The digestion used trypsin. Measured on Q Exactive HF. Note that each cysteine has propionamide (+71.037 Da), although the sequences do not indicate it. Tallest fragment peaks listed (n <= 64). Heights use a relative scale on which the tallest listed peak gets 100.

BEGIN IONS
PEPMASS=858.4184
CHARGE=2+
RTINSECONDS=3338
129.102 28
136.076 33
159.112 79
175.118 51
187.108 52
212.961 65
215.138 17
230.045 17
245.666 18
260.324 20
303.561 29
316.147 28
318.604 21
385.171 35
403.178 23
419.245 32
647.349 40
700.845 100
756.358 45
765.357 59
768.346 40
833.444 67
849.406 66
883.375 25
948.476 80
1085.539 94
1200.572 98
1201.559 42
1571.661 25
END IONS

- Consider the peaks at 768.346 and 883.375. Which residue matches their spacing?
  Measured gap 115.029 versus residue mass 115.027: a match to aspartate (D).

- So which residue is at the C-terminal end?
  Arginine [R].

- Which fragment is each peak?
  {"175.118": "y1 +R", "419.245": "y3 +MI", "647.349": "y5 +VE", "833.444": "y7 +SV", "948.476": "y8 +D", "1085.539": "y9 +H", "1200.572": "y10 +D", "700.845": "y12++ +SL", "765.357": "y13++ +E", "187.108": "b2 +SV", "316.147": "b3 +E", "403.178": "b4 +S", "768.346": "b7 +LDH", "883.375": "b8 +D", "756.358": "y13-H2O++", "385.171": "b4-H2O", "159.112": "a2", "849.406": "parent-H2O++"}

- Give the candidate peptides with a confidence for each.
  SVESLDHDSVVEMIR [99%]